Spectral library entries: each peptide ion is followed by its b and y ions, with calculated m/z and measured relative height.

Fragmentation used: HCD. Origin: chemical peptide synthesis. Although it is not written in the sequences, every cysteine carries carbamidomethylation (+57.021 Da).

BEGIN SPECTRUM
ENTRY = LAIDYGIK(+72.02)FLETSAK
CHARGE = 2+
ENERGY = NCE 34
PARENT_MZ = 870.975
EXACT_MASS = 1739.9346
#m/e | abundance | Annotation
147.113 | 174 | y1
185.128 | 1000 | b2
218.150 | 131 | y2
298.213 | 101 | b3
305.182 | 187 | y3
406.230 | 523 | y4
413.239 | 251 | b4
498.274 | 83 | y8²⁺
535.272 | 458 | y5
633.324 | 135 | b6
648.356 | 427 | y6
668.363 | 29 | b11²⁺
795.425 | 724 | y7
995.541 | 937 | y8
1108.625 | 201 | y9
1165.646 | 911 | y10
1328.710 | 349 | y11
1443.737 | 510 | y12
1556.821 | 71 | y13
1627.858 | 42 | y14
END SPECTRUM

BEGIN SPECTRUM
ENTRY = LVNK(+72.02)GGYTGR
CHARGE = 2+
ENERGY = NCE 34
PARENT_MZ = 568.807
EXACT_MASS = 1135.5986
#m/e | abundance | Annotation
175.119 | 200 | y1
213.160 | 186 | b2
232.140 | 74 | y2
327.203 | 78 | b3
333.188 | 74 | y3
405.709 | 73 | y7²⁺
462.730 | 53 | y8²⁺
496.251 | 47 | y4
527.319 | 33 | b4
553.273 | 192 | y5
584.340 | 7 | b5
610.294 | 1000 | y6
810.410 | 284 | y7
924.453 | 959 | y8
1023.522 | 99 | y9
END SPECTRUM

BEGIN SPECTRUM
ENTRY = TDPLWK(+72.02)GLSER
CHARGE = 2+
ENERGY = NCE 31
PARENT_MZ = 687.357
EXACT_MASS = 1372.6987
#m/e | abundance | Annotation
175.119 | 540 | y1
217.082 | 379 | b2
304.162 | 112 | y2
314.135 | 301 | b3
391.194 | 308 | y3
427.219 | 138 | b4
504.278 | 73 | y4
530.793 | 13 | y8²⁺
561.299 | 846 | y5
579.319 | 333 | y9²⁺
613.298 | 71 | b5
761.415 | 725 | y6
947.495 | 1000 | y7
983.520 | 80 | b8
1060.579 | 256 | y8
1070.552 | 6 | b9
1157.631 | 66 | y9
1199.594 | 13 | b10
END SPECTRUM

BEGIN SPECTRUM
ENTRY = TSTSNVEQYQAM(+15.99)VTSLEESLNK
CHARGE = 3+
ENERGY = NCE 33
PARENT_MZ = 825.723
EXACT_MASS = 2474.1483
#m/e | abundance | Annotation
147.113 | 93 | y1
189.087 | 178 | b2
261.156 | 283 | y2
290.135 | 14 | b3
374.240 | 111 | y3
377.167 | 17 | b4
461.272 | 343 | y4
491.210 | 86 | b5
590.278 | 217 | b6
590.314 | 198 | y5
633.816 | 16 | y11²⁺
719.357 | 375 | y6
832.441 | 284 | y7
847.379 | 204 | b8
919.473 | 631 | y8
1010.443 | 99 | b9
1020.521 | 1000 | y9
1119.589 | 456 | y10
1138.501 | 66 | b10
1209.538 | 87 | b11
1266.625 | 196 | y11
1337.662 | 247 | y12
1356.574 | 36 | b12
1465.720 | 47 | y13
1628.784 | 25 | y14
END SPECTRUM

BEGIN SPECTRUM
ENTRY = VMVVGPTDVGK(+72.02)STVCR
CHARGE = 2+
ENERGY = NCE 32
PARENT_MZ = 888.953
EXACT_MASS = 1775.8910
#m/e | abundance | Annotation
175.119 | 422 | y1
231.116 | 1000 | b2
330.185 | 709 | b3
429.253 | 129 | b4
486.274 | 47 | b5
535.266 | 32 | y4
547.269 | 34 | y9²⁺
583.327 | 5 | b6
622.298 | 23 | y5
674.830 | 342 | y12²⁺
773.898 | 3 | y14²⁺
799.402 | 6 | b8
879.435 | 82 | y7
898.470 | 16 | b9
1291.631 | 22 | y11
1348.653 | 421 | y12
END SPECTRUM

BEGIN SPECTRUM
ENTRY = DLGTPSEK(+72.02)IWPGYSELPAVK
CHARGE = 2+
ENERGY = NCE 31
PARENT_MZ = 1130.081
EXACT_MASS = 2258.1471
#m/e | abundance | Annotation
147.113 | 222 | y1
229.118 | 83 | b2
286.140 | 206 | b3
317.218 | 118 | y3
387.187 | 300 | b4
414.271 | 923 | y4
527.355 | 216 | y5
656.398 | 33 | y6
743.430 | 124 | y7
900.431 | 141 | b8
906.493 | 30 | y8
936.991 | 208 | y16²⁺
963.515 | 196 | y9
987.515 | 154 | y17²⁺
1013.515 | 130 | b9
1060.567 | 1000 | y10
1199.594 | 44 | b10
1246.647 | 516 | y11
1296.647 | 48 | b11
1359.731 | 290 | y12
1775.921 | 13 | y15
1872.974 | 40 | y16
END SPECTRUM